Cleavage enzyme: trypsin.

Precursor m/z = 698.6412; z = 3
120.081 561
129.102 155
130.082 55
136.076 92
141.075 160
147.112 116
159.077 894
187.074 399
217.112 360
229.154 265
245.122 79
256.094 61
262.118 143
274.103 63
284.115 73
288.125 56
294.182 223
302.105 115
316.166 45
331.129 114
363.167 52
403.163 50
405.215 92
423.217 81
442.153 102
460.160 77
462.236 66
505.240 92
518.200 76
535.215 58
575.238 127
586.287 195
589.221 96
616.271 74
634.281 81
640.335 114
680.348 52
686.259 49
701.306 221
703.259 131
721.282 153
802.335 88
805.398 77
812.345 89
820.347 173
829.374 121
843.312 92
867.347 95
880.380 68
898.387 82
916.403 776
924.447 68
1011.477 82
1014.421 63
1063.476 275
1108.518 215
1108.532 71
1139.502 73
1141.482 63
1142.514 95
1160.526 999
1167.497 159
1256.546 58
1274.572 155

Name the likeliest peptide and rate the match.
1) DADGTFNVNPFSQDYEFK - near certain, 99%

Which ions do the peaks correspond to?
imm F 120.081
y(1)-H2O 129.102
imm Y 136.076
y(1) 147.112
a(2) 159.077
b(2) 187.074
int. FN 262.118
a(3) 274.103
y(2) 294.182
int. TFN 363.167
y(3)-H2O 405.215
b(5)-H2O 442.153
b(5) 460.160
int. TFNV 462.236
y(4) 586.287
b(6)-H2O 589.221
y(5) 701.306
b(7)-H2O 703.259
b(7) 721.282
b(8)-H2O 802.335
y(6)-NH3 812.345
b(8) 820.347
y(6) 829.374
y(7)-H2O 898.387
y(7) 916.403
b(10)-NH3 1014.421
y(8) 1063.476
y(9)-H2O 1142.514
y(9) 1160.526
y(10)-H2O 1256.546
y(10) 1274.572

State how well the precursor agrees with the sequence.
We calculate m/z 698.6411, so the error is +0.2 ppm.

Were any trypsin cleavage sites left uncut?
The peptide contains none.

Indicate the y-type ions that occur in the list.
y1, y2, y4, y5, y6, y7, y8, y9 and y10.

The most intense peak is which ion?
The peak at m/z 1160.526 is y(9): the last 9 residues (PFSQDYEFK), charge 1+.